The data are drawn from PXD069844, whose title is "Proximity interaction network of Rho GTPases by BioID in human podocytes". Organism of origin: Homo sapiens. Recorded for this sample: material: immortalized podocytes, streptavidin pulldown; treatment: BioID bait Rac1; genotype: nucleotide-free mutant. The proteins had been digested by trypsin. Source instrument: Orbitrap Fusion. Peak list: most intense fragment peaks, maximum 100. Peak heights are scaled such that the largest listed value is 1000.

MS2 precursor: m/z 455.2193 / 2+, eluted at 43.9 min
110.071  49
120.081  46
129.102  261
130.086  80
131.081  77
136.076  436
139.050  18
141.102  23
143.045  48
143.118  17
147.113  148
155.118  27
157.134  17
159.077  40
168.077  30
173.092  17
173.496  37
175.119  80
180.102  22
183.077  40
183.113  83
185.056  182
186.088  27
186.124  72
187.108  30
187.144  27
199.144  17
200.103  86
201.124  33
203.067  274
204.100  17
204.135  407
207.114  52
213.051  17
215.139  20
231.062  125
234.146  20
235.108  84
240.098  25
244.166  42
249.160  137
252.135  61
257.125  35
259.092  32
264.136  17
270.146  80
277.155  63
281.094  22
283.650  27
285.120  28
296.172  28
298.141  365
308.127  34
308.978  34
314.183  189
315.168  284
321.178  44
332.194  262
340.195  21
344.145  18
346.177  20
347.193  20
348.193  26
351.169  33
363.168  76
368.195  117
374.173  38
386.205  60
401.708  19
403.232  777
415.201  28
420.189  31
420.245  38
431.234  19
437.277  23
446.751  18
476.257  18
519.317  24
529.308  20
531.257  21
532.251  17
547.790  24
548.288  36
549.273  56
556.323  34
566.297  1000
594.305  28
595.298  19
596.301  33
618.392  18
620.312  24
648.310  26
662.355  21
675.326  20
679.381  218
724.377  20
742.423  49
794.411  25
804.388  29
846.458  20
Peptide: (+27.99)-DSLYAQGK
How sure: toss-up, 60%
Alternatives: DS(+27.99)LYAQGK (long shot, 30%)
Same sequence; the site is what is uncertain.
Protein match: Large ribosomal subunit protein eL42 (RPL36A, P83881)
Position in protein: 31-38
Protein's organism: Homo sapiens
Fragment assignments (best match): y1-18 = 129.102; y1-17 = 130.086; Imm-Y = 136.076; y1 = 147.113; internal SL-18 = 183.113; internal QG = 186.088; y2-18 = 186.124; y2-17 = 187.108; internal AQ = 200.103; internal SL = 201.124; a2 = 203.067; y2 = 204.135; internal YA-28 = 207.114; b2-18 = 213.051; b2 = 231.062; internal YA = 235.108; internal LY-28 = 249.160; internal AQG = 257.125; internal LY = 277.155; y5(2+) = 283.650; y3-18 = 314.183; y3-17 = 315.168; y3 = 332.194; y6(2+) = 340.195; b3 = 344.145; internal LYA = 348.193; internal YAQ = 363.168; y4-17 = 386.205; y4 = 403.232; internal YAQG = 420.189; y5-17 = 549.273; y5 = 566.297; y6-17 = 662.355; y6 = 679.381